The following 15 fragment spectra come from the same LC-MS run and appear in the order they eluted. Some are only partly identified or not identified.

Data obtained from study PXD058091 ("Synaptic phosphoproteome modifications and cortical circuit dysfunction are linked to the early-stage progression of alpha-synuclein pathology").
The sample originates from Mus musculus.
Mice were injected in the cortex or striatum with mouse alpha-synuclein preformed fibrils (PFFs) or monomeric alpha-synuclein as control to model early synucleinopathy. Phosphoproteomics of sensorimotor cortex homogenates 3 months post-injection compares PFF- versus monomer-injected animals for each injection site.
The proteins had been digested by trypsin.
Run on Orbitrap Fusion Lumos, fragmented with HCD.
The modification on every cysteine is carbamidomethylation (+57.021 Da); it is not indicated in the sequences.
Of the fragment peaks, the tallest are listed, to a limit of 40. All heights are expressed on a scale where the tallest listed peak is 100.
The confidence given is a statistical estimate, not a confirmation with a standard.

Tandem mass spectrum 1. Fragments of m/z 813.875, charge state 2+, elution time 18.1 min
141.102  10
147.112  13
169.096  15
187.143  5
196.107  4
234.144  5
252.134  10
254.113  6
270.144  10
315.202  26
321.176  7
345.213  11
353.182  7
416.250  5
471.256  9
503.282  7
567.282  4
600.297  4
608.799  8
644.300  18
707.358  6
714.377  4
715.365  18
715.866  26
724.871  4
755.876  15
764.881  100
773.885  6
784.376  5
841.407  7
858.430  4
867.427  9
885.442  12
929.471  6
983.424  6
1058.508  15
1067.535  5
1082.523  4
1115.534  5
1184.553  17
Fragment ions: y1 at 147.112 | y3 at 345.213 | y5-98 at 471.256 | y6-98 at 600.297 | b6 at 644.300 | precursor-98^2 at 764.881 | b8-17 at 841.407 | b8 at 858.430 | b9 at 929.471 | b10 at 1058.508 | b11 at 1115.534 | b12-98 at 1184.553
Call: RSPSTDITAEGS[Phospho]PTK
Conf.: confident
Calculated mass: 1625.7298 Da
Observed mass: 1625.735 Da

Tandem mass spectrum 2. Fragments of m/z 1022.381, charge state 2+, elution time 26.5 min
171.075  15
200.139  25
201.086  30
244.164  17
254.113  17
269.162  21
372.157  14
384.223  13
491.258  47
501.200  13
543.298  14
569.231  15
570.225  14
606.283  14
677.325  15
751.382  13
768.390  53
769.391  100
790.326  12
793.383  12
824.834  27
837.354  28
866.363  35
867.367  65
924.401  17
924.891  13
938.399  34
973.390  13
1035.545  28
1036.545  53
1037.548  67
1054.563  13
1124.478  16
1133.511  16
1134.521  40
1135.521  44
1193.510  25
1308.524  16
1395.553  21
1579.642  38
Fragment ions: b2 at 200.139 | b3-98 at 269.162 | y5 at 491.258 | y6 at 606.283 | y7 at 677.325 | y15-98^2 at 790.326 | y8 at 837.354 | y9 at 938.399 | precursor-98^2 at 973.390 | y10 at 1124.478 | y11-98 at 1193.510 | y12-98 at 1308.524 | y13-98 at 1395.553 | y15-98 at 1579.642
Call: AKS[Phospho]PSSDS[Phospho]WTCADASTGR
Conf.: fairly confident
Calculated mass: 2042.7442 Da
Observed mass: 2042.747 Da

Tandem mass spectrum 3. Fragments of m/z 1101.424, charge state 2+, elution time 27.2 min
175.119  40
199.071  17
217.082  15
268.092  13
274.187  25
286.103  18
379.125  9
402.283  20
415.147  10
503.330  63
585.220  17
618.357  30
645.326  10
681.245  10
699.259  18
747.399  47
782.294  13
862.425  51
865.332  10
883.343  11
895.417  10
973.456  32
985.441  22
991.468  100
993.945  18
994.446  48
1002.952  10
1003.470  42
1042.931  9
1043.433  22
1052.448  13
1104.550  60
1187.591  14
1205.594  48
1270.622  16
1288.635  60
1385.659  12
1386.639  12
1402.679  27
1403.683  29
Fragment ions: y1 at 175.119 | y2 at 274.187 | y3 at 402.283 | y9 at 1104.550 | y10-98 at 1187.591 | y11-98 at 1288.635 | y12-98 at 1402.679 | y12-98 M+1 at 1403.683
Call: GS[Phospho]TESCNTT[Phospho]TEDEDLKVR
Conf.: doubtful
Close rivals: GS[Phospho]TESCNT[Phospho]TTEDEDLKVR - doubtful; GSTES[Phospho]CNTT[Phospho]TEDEDLKVR - doubtful; GST[Phospho]ESCNTT[Phospho]TEDEDLKVR - doubtful
Observed mass: 2200.833 Da

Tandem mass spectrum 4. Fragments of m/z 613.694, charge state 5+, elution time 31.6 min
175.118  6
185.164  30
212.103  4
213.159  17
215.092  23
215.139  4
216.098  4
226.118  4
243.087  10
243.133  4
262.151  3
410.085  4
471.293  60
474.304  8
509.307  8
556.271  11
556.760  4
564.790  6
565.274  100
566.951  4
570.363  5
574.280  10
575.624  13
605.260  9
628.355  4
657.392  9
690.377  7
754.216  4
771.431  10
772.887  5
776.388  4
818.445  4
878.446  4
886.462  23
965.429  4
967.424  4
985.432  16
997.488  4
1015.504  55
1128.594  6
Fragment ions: y5 at 509.307 | b5 at 565.274 | y15^2 at 772.887 | y17^2 at 878.446
Call: EHANIDAQSGSQAPNPSTTISPGKS[Phospho]PPPAK
Conf.: doubtful
Close rivals: EHANIDAQSGSQAPNPSTTIS[Phospho]PGKSPPPAK - doubtful
Observed mass: 3063.434 Da
Likely also present: VLEDNSVPQVK (2+, m/z 614.33): b2 at 213.159 | y4 at 471.293 | y5 at 570.363 | y6 at 657.392 | y7 at 771.431 | y8 at 886.462 | y9 at 1015.504 | y10 at 1128.594

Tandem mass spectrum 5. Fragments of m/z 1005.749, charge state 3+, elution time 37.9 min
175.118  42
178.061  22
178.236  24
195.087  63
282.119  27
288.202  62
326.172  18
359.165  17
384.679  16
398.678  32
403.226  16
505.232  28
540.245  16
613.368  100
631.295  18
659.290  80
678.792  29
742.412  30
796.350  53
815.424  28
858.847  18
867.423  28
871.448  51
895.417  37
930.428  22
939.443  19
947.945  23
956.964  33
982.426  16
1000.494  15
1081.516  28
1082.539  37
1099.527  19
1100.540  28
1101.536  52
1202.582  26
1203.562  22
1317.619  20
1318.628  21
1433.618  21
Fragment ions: y1 at 175.118 | y2 at 288.202 | internal EPV at 326.172 | b3 at 359.165 | b6^2 at 398.678 | b8^2 at 505.232 | y5 at 613.368 | a5 at 631.295 | b5 at 659.290 | b11-98^2 at 678.792 | y6 at 742.412 | b6 at 796.350 | a7 at 867.423 | y7 at 871.448 | b7 at 895.417 | y8 at 1000.494 | y9 at 1101.536 | y10 at 1202.582 | y11 at 1317.619 | y11 M+1 at 1318.628
Call: SDRYHHVNS[Phospho]YDEDDTTEEEPVEIR
Conf.: confident
Calculated mass: 3014.2203 Da
Observed mass: 3014.225 Da

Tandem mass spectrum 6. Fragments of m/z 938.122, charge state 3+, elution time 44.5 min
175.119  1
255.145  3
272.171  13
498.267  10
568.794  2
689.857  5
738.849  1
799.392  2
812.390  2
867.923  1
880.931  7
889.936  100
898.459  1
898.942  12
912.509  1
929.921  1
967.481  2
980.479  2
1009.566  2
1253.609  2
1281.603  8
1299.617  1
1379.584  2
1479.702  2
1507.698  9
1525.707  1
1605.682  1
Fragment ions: y1 at 175.119 | y16^2 at 867.923 | y8 at 912.509 | y9 at 1009.566
Call: QDAIGKPPPSSTSAGNQS[Phospho]PPETPVLTR
Conf.: tentative
Close rivals: QDAIGKPPPSSTS[Phospho]AGNQSPPETPVLTR - doubtful; QDAIGKPPPS[Phospho]STSAGNQSPPETPVLTR - doubtful; QDAIGKPPPSS[Phospho]TSAGNQSPPETPVLTR - doubtful
Observed mass: 2811.344 Da

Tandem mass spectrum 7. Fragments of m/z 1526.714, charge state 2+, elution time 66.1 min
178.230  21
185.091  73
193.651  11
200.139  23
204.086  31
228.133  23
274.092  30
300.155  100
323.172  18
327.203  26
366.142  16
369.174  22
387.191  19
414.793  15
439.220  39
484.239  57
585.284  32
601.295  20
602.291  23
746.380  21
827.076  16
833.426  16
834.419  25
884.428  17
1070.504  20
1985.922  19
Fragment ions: y2-18 at 185.091 | a2 at 200.139 | b2 at 228.133 | y3 at 300.155 | internal PGAP at 323.172 | b3 at 327.203 | y4-18 at 369.174 | y4 at 387.191 | b4-17 at 439.220 | y5 at 484.239 | y6 at 585.284 | b5-18 at 601.295 | b5-17 at 602.291 | y9 at 884.428
Call: QVVEYYASQGIS[Phospho]PGAPRPSTPAMTPSPSP
Conf.: doubtful
Close rivals: QVVEYYASQGISPGAPRPST[Phospho]PAMTPSPSP - doubtful; QVVEYYASQGISPGAPRPS[Phospho]TPAMTPSPSP - doubtful; QVVEYYAS[Phospho]QGISPGAPRPSTPAMTPSPSP - doubtful
Observed mass: 3051.413 Da

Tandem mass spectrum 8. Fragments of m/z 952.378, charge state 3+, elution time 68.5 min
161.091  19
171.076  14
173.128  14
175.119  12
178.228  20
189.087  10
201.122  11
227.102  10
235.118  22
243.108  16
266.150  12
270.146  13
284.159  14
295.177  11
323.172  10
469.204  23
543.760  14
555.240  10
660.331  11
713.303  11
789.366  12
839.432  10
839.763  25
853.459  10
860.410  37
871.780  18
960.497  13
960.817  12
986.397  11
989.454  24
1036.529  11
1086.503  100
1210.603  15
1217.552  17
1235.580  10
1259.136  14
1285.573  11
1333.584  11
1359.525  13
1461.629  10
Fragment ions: y1 at 175.119 | y9^2 at 543.760 | internal PEAEQ at 555.240 | y5 at 660.331 | b13-98^2 at 713.303 | y6 at 789.366 | y7 at 860.410 | y8 at 989.454 | y9 at 1086.503 | y10 at 1217.552 | y12 at 1461.629
Call: QS[Phospho]MSSQS[Phospho]LDKAAEDMPEAEQDLER
Conf.: doubtful
Close rivals: QS[Phospho]MSS[Phospho]QSLDKAAEDMPEAEQDLER - doubtful; QSMS[Phospho]SQS[Phospho]LDKAAEDMPEAEQDLER - doubtful; QSMSS[Phospho]QS[Phospho]LDKAAEDMPEAEQDLER - doubtful
Observed mass: 2854.112 Da

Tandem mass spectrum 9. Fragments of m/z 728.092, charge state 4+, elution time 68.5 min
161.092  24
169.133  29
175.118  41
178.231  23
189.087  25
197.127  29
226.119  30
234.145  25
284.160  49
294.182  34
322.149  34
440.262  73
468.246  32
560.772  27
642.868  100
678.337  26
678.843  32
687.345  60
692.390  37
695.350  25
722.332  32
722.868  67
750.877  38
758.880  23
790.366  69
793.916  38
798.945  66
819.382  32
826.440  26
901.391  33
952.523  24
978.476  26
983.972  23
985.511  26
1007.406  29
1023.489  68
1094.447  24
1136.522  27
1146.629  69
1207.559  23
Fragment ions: a2 at 161.092 | b2 at 189.087 | y2 at 234.145 | b3-18 at 284.160 | internal PPV at 294.182 | y4 at 468.246 | b10^2 at 560.772 | y6-18 at 678.337 | b13-17^2 at 678.843 | b13^2 at 687.345 | internal PQHVME at 722.332 | b14^2 at 722.868 | b16^2 at 793.916 | y9 at 1007.406 | b9 at 1023.489 | y10 at 1094.447
Call: TSLPQHVMEPPVGAAAAGTSGSS[Phospho]LDSFSK
Conf.: tentative
Close rivals: TSLPQHVMEPPVGAAAAGTSGS[Phospho]SLDSFSK - doubtful; TSLPQHVMEPPVGAAAAGTSGSSLDS[Phospho]FSK - doubtful
Observed mass: 2908.339 Da

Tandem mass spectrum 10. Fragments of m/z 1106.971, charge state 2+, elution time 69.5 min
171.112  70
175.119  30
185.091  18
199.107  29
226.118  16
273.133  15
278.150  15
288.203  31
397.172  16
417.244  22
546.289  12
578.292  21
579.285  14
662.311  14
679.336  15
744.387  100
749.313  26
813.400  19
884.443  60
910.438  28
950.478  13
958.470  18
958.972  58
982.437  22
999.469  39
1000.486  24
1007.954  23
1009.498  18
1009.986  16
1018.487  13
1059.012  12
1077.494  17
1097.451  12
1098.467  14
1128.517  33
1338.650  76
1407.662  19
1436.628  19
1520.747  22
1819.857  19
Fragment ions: a2 at 171.112 | y1 at 175.119 | internal PS at 185.091 | b2 at 199.107 | b3-18 at 278.150 | y2 at 288.203 | y3 at 417.244 | y4 at 546.289 | b7-98 at 679.336 | y6 at 744.387 | y8-98 at 884.443 | y9-98 at 999.469 | y9 at 1097.451 | precursor-17^2 at 1098.467 | y10-98 at 1128.517 | y12-98 at 1338.650 | y12 at 1436.628
Call: TPPSNLS[Phospho]PIEDAS[Phospho]PTEELR
Conf.: fairly confident
Close rivals: TPPS[Phospho]NLSPIEDAS[Phospho]PTEELR - doubtful
Calculated mass: 2211.9338 Da
Observed mass: 2211.927 Da

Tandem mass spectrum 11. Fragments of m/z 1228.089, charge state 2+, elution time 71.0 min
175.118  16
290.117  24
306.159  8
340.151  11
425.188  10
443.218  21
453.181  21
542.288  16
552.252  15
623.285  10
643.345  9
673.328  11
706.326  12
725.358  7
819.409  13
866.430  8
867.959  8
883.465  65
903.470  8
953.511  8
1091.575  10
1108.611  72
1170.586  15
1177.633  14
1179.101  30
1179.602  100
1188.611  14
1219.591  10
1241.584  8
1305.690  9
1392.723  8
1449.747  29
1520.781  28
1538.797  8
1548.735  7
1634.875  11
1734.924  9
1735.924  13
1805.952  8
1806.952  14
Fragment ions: y1 at 175.118 | b3 at 290.117 | y2 at 306.159 | a4 at 425.188 | y3 at 443.218 | b4 at 453.181 | y4 at 542.288 | b5 at 552.252 | b6 at 623.285 | y5 at 673.328 | b7-18 at 706.326 | b8-18 at 819.409 | y15^2 at 866.430 | y16-98^2 at 867.959 | y7 at 883.465 | y17-98^2 at 903.470 | y9-17 at 1091.575 | y9 at 1108.611 | y10-98 at 1177.633 | precursor-98^2 at 1179.101 | y11-98 at 1305.690 | y12-98 at 1392.723 | y13-98 at 1449.747 | y14-98 at 1520.781 | y16-98 at 1734.924 | y16-98 M+1 at 1735.924 | y17-98 at 1805.952 | y17-98 M+1 at 1806.952
Call: TGMYVATLAGSQS[Phospho]PKPLMVHMR
Conf.: confident
Calculated mass: 2454.1623 Da
Observed mass: 2454.163 Da

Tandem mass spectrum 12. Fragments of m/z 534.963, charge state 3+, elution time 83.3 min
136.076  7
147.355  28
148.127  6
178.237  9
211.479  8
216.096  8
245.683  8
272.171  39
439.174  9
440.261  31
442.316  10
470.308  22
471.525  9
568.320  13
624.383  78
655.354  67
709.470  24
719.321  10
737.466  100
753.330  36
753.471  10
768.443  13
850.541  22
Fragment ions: internal SQ at 216.096 | y2 at 272.171 | y3 at 439.174 | y4-98 at 440.261 | a4 at 442.316 | b4 at 470.308 | y5-98 at 568.320 | b6 at 624.383 | y6-98 at 655.354 | a7 at 709.470 | b7 at 737.466 | y6 at 753.330 | y7-98 at 768.443
Call: RLSLPGLLSQVS[Phospho]PR
Conf.: confident
Calculated mass: 1601.8654 Da
Observed mass: 1601.867 Da

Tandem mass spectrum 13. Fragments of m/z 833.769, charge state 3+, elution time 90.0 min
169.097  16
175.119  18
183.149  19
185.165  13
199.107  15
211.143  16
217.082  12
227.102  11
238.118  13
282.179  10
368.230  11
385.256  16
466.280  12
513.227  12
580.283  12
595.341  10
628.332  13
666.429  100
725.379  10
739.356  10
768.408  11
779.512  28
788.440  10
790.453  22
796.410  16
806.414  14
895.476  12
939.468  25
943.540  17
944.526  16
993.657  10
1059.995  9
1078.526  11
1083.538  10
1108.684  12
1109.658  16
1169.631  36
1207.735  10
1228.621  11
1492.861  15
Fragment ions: y1 at 175.119 | internal LPA at 282.179 | y3-17 at 368.230 | y3 at 385.256 | b6 at 595.341 | y6 at 666.429 | y7 at 779.512 | y15-18^2 at 806.414 | b10-98 at 939.468 | y9 at 993.657 | y10 at 1108.684 | y11 at 1207.735
Call: ARPAAQSSTS[Phospho]PASVDTLLPALPLR
Conf.: tentative
Close rivals: ARPAAQS[Phospho]STSPASVDTLLPALPLR - doubtful; ARPAAQSS[Phospho]TSPASVDTLLPALPLR - doubtful; ARPAAQSST[Phospho]SPASVDTLLPALPLR - doubtful
Observed mass: 2498.285 Da

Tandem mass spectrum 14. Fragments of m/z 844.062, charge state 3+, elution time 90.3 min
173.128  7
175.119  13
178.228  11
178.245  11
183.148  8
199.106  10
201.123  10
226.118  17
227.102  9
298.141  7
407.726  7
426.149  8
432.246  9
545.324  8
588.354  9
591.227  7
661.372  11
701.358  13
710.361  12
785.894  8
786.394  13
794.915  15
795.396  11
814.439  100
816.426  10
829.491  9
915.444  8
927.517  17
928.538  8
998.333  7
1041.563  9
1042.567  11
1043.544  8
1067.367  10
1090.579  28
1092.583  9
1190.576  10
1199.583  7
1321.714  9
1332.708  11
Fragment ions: y7^2 at 407.726 | y5 at 588.354 | y7 at 814.439 | y8 at 927.517 | b9 at 998.333 | b10-18 at 1067.367 | y9 at 1090.579 | y11 at 1332.708
Call: QNSATES[Phospho]AESIEIYIPEAQTRL
Conf.: doubtful
Close rivals: QNS[Phospho]ATESAESIEIYIPEAQTRL - doubtful; QNSAT[Phospho]ESAESIEIYIPEAQTRL - doubtful; QNSATESAES[Phospho]IEIYIPEAQTRL - doubtful
Observed mass: 2529.164 Da

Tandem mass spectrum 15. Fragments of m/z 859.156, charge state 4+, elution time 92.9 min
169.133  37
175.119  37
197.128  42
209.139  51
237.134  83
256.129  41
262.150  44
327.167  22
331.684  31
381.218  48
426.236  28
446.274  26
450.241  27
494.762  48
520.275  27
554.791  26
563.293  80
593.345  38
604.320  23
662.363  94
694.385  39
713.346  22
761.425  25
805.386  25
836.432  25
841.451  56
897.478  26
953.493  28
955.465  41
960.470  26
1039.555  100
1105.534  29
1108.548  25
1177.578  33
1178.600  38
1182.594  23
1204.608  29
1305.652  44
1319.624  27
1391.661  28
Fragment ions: internal VP-28 at 169.133 | y1 at 175.119 | internal VP at 197.128 | a2 at 209.139 | b2 at 237.134 | internal PAS at 256.129 | y2 at 262.150 | internal PASA at 327.167 | b7^2 at 331.684 | b8^2 at 381.218 | internal PASAV at 426.236 | y4 at 446.274 | b11-98^2 at 494.762 | y9^2 at 520.275 | y10-98^2 at 554.791 | b6 at 563.293 | y5 at 593.345 | b7 at 662.363 | y6 at 694.385 | b8 at 761.425 | y7 at 841.451 | y9 at 1039.555 | b23-18^2 at 1105.534 | y24-98^2 at 1204.608 | b15-98 at 1391.661
Call: HVPASAVVS[Phospho]SAMNSAPVLGTSPSS[Phospho]PTFTFALSR
Conf.: doubtful
Close rivals: HVPASAVVSS[Phospho]AMNSAPVLGTSPSS[Phospho]PTFTFALSR - doubtful; HVPASAVVS[Phospho]SAMNSAPVLGTS[Phospho]PSSPTFTFALSR - doubtful; HVPASAVVSS[Phospho]AMNSAPVLGTS[Phospho]PSSPTFTFALSR - doubtful
Observed mass: 3432.595 Da